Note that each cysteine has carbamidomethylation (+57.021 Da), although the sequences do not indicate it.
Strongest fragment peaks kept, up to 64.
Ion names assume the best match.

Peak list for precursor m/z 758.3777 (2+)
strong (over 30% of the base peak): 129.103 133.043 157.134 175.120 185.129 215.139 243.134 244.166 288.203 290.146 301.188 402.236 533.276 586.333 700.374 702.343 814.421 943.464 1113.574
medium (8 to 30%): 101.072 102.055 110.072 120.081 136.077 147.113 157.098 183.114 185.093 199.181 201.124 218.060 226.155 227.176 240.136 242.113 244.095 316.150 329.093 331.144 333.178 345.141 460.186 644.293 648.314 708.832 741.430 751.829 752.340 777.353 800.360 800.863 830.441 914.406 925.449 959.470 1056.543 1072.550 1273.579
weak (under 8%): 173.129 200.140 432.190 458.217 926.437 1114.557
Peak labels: y1 +R 175.12, y2 +D 290.15, y6 702.34, y7 +K 830.44, y8 +E 959.47, y9 +L 1072.55, b2 +VT 201.12, b3 +D 316.15, b7 814.42, b2-H2O 183.11, a2 173.13, TDQ internal 345.14, imm Q 101.07, imm E 102.06
Shortlist:
1. VTDQLEKPSLDDR 90%
Chemical formula: C63H106N18O25
Calculated monoisotopic mass: 1514.7577 Da
Mass error: -11.1 ppm
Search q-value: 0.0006
Source protein: A-pheromone processing metallopeptidase Ste23 (NCU00481, Q7RWU6)
Precursor neutral mass: 1514.741 Da

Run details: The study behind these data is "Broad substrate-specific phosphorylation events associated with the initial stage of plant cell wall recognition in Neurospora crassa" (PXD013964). The analysed material came from Neurospora crassa. The sample: strain: FGSC 2489; genotype: wild type; medium: Vogel's salts, pre-grown on 2% sucrose; treatment: cellobiose; dose: 0.5%; time: 2 minute. Digestion: trypsin. MS used: Q Exactive.